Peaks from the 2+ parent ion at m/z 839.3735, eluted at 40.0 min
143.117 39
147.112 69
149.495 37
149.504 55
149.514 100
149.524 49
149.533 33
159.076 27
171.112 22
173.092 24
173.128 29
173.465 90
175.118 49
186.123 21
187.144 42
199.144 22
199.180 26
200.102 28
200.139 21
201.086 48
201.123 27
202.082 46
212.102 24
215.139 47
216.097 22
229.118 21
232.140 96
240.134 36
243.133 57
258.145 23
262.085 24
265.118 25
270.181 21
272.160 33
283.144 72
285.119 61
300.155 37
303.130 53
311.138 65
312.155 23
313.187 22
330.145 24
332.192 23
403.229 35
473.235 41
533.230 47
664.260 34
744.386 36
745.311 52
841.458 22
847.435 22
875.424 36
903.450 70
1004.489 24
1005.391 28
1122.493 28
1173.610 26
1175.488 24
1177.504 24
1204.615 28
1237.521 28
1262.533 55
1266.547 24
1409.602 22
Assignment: SNTISGIEMPDGEN[+0.9840]GR (98%)
Matched intensity: 25%; Measured neutral mass: 1676.732 Da; Residues whose order the peaks leave open: S1-N2, G6-I7, E8-M9, P10-D11, G12-N14
Ion assignments: y(1)+ 175.118, b(2)+ 202.082, y(2)+ 232.140, int(ISG-H2O) 240.134, int(ISG) 258.145, b(3)-H2O+ 285.119, int(GIE) 300.155, b(3)+ 303.130, y(5)+ 533.230, y(7)+ 745.311, y(9)+ 1005.391, y(11)+ 1175.488, y(12)+ 1262.533

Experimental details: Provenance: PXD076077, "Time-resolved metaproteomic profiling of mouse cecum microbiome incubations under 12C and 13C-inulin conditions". Protein cleavage by trypsin. Instrument: Orbitrap Fusion, HCD.